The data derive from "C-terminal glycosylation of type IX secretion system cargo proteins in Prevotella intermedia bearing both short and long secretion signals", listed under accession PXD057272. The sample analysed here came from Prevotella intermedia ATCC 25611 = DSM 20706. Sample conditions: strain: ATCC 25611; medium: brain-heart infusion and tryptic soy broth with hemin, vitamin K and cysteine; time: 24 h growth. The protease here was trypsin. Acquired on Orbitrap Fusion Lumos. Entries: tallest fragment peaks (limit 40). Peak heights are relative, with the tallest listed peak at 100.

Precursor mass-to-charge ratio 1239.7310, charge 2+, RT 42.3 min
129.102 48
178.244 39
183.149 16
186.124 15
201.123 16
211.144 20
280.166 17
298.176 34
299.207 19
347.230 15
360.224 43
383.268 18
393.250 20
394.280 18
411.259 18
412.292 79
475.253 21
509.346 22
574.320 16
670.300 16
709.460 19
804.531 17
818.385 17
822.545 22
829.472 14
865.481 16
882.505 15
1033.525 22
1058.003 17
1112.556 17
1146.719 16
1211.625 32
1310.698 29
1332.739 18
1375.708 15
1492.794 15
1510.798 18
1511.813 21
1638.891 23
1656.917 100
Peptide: IGKLPISIPAGVTISQKDDVVTVK
Posterior probability: 0.90
Alternatives: none in contention
Modified residues: none
Formula: C112H196N28O34
Precursor mass error: +0.2 ppm
Matched intensity: 47%
Source protein: Large ribosomal subunit protein uL6 (rplF, A0A0S3UJB1)
Residues: 4-27
Peak annotations: 129.10 = y1-H2O | 280.17 = internal PIS-H2O | 298.18 = internal PIS | 299.21 = b3 | 347.23 = y3 | 394.28 = b4-H2O | 411.26 = internal LPIS | 412.29 = b4 | 509.35 = b5 | 709.46 = b7 | 804.53 = b8-H2O | 822.55 = b8 | 1146.72 = b12 | 1332.74 = y12 | 1656.92 = y16
Likely also present: IIQQM[Oxidation]QEESGATITIDEVDGVGK, 2+, precursor 1239.11. Ions: 360.22 = y4 | 475.25 = y5 | 574.32 = y6 | 818.39 = y8